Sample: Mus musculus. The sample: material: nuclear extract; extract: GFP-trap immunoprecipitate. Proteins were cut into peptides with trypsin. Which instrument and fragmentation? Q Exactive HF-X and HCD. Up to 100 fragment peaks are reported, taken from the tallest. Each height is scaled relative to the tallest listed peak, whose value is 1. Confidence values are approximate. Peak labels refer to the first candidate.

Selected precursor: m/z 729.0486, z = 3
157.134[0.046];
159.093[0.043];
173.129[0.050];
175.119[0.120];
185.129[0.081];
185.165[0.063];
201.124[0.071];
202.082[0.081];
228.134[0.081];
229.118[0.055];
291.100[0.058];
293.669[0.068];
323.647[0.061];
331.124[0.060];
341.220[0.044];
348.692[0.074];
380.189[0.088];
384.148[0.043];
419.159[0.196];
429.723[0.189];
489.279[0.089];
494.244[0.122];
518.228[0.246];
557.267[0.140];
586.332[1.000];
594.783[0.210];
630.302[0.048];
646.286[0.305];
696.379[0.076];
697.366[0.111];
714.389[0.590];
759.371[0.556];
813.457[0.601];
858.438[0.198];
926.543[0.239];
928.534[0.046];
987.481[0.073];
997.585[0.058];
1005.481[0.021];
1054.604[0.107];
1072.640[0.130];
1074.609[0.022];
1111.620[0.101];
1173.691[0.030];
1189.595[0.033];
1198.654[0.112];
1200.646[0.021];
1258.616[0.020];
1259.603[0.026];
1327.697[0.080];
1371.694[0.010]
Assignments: 175.12 is y1, 646.29 is b6, 759.37 is b7, 858.44 is b8, 1189.60 is b11, 1327.70 is y11
Candidate sequences:
1) M(+15.99)NTSPVLVTVMLLFM(+15.99)LGMR	70%
2) M(+15.99)NTSPVLVTVMLLFMLGM(+15.99)R	10%
3) M(+15.99)NTSPVLVTVM(+15.99)LLFMLGMR	10%
From protein: T cell receptor alpha variable 6-4 (Trav6-4, A0A075B6B4)
Position in protein: 1-19
Observed mass: 2184.124 Da